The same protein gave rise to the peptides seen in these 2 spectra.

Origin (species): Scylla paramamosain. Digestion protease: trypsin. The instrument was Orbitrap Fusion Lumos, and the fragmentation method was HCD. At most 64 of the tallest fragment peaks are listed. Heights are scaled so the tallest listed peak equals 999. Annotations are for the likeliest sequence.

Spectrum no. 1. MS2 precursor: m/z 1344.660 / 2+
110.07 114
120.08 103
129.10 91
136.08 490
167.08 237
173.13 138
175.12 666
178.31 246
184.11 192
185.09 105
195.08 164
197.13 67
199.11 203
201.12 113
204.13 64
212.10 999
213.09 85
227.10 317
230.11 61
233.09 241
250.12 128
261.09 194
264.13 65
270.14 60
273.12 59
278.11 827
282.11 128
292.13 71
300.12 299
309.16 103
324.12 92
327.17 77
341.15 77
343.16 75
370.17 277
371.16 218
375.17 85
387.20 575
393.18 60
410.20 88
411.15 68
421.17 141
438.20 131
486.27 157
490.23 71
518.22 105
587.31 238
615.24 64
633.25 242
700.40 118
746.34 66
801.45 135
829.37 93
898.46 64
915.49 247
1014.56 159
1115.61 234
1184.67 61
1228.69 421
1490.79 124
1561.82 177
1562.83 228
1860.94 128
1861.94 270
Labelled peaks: 175.12 is y1 +R; 387.20 is y3 +PD; 486.27 is y4 +V; 587.31 is y5 +T; 700.40 is y6 +I; 801.45 is y7 +T; 915.49 is y8 +N; 1014.56 is y9 +V; 1115.61 is y10 +T; 1228.69 is y11 +L; 1490.79 is y13 +FD; 1561.82 is y14 +A; 1860.94 is y17 +PSD; 278.11 is b2 +YN; 273.12 is y2-NH3; 370.17 is y3-NH3; 898.46 is y8-NH3; 261.09 is b2-NH3; 250.12 is a2; 167.08 is internal PS-H2O; 173.13 is internal TV-CO; 184.11 is internal PN-CO; 185.09 is internal PS; 197.13 is internal VP; 199.11 is internal PE-CO; 201.12 is internal TV; 212.10 is internal PN; 213.09 is internal PD; 227.10 is internal PE; 282.11 is internal PSD-H2O; 300.12 is internal PSD; 309.16 is internal PNP; 341.15 is internal NPE; 371.16 is internal PSDA; 421.17 is internal SDAF; 438.20 is internal PNPE; 518.22 is internal PSDAF; 633.25 is internal PSDAFD; 120.08 is imm F; 136.08 is imm Y; 1562.83 is y14 iso1; 1861.94 is y17 iso1
Potential peptides:
#1 YNIPNPEPSDAFDLTVNTITVPDR	0.99

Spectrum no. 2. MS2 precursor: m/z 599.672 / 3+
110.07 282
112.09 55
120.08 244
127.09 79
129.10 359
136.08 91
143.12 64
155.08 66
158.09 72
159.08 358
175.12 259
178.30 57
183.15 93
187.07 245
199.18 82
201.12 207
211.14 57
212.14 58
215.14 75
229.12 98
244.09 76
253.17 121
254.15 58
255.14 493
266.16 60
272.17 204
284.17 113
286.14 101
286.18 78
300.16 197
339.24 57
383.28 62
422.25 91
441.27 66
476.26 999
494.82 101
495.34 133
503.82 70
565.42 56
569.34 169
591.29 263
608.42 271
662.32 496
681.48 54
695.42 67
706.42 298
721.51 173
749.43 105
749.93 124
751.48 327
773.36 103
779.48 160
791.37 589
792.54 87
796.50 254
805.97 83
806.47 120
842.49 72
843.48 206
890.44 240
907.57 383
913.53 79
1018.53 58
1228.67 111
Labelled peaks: 175.12 is y1 +R; 272.17 is y2 +P; 476.26 is y4 +GF; 591.29 is y5 +D; 662.32 is y6 +A; 791.37 is y7 +E; 890.44 is y8 +V; 1018.53 is y9 +K; 1228.67 is y11 +PI; 749.43 is y13^2 +IR; 805.97 is y14^2 +L; 187.07 is b2 +DA; 300.16 is b3 +L; 569.34 is b5 +IR; 779.48 is b7 +PI; 907.57 is b8 +K; 503.82 is b9^2 +V; 158.09 is y1-NH3; 255.14 is y2-NH3; 773.36 is y7-H2O; 494.82 is b9-H2O^2; 159.08 is a2; 751.48 is a7; 183.15 is internal PI-CO; 201.12 is internal VE-CO; 211.14 is internal PI; 229.12 is internal VE; 244.09 is internal ADG; 339.24 is internal PIK; 383.28 is internal LIR; 495.34 is internal RPIK; 112.09 is imm R-NH3; 120.08 is imm F; 749.93 is y13^2 iso1; 806.47 is y14^2 iso1
Potential peptides:
#1 DALIRPIKVEADGFPR	0.99

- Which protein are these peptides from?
  Alpha-2-macroglobulin (a2m, S6DEP8).

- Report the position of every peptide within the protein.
  DALIRPIKVEADGFPR (934-949), YNIPNPEPSDAFDLTVNTITVPDR (1355-1378).

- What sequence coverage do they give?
  40 out of 1495 residues (3%).